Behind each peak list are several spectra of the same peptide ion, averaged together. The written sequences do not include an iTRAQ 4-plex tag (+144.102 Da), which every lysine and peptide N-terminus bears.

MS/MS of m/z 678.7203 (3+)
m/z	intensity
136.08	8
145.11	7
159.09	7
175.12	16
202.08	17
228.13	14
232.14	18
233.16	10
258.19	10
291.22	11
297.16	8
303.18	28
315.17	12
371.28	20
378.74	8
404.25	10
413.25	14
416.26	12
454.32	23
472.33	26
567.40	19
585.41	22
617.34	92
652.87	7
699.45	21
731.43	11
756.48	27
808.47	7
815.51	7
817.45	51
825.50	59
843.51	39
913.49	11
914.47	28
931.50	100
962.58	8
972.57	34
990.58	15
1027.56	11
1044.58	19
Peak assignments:
y1 +R	175.12
y2 +G	232.14
y3 +A	303.18
y4 +I	416.26
y6 +SN	617.34
y8 +SL	817.45
y9 +N	931.50
y10 +I	1044.58
b1 +L	258.19
b2 +I	371.28
b3 +T	472.33
b4 +L	585.41
b5 +N	699.45
b6 +G	756.48
b7 +S	843.51
b8 +F	990.58
y9-H2O	913.49
y9-NH3	914.47
y10-NH3	1027.56
b3-H2O	454.32
b4-H2O	567.40
b7-H2O	825.50
b8-H2O	972.57
a7	815.51
a8	962.58
int(NS)	202.08
int(LN)	228.13
int(INS-H2O)	297.16
int(INS)	315.17
cleaved tag	145.11
Sequence: LITLNGSFINSLSNIAGR
Match confidence: very strong
Runners-up: none in contention
Elemental formula: C87[13C]3H152N25[15N]O27; Calculated monoisotopic mass: 2033.1391 Da; Backbone bonds with an ion: 15 of 17

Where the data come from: Species sampled: Plasmodium falciparum. Acquired with HCD fragmentation.